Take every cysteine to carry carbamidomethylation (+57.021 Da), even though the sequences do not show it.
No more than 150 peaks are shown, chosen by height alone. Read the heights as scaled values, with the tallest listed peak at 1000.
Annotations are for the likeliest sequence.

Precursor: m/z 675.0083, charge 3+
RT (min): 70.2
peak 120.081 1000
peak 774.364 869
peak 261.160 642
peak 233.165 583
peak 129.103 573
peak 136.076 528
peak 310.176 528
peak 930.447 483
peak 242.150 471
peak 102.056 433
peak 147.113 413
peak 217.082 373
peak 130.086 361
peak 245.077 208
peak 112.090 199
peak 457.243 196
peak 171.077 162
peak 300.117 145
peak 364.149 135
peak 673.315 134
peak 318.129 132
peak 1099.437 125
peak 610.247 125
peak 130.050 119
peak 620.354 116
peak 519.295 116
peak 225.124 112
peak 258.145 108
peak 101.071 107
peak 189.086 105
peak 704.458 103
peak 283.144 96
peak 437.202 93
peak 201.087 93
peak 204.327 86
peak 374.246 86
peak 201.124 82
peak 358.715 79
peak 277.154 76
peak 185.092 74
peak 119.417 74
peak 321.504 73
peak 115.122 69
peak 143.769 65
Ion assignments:
Imm-Q: 101.07
Imm-E: 102.06
Imm-F: 120.08
y1-H2O: 129.10
y1-NH3: 130.09
Imm-Y: 136.08
y1: 147.11
int(TS-H2O): 171.08
int(TS): 189.09
int(EA): 201.09
int(VT): 201.12
int(SE): 217.08
a2: 233.17
int(LQ): 242.15
int(DE): 245.08
int(GVT): 258.15
b2: 261.16
int(YI): 277.15
int(TSE-H2O): 300.12
y2: 310.18
int(TSE): 318.13
int(SEF): 364.15
b3: 374.25
y3: 457.24
y5: 673.32
y6: 774.36
y8: 930.45
Rank 1: FLLQYIDEAGVTSEFYK
Confidence: 99%
Modifications: none
Formula: C96H139N19O29
Calculated monoisotopic mass: 2021.9986 Da
Precursor error: +2.2 ppm
Matched intensity: 84%
Bonds covered: 8 of 16
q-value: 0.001
Protein: Arginine deiminase (arcA, S6A2A1)
Position in protein: 86-102
Precursor neutral mass: 2022.003 Da
Order not shown by the fragments: F1-L2, Q4-A9, G10-V11, S13-E14

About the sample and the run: Recorded for this sample: organism: Treponema pedis; material: cell pellet. Digest: trypsin. The peptides were measured on Q Exactive.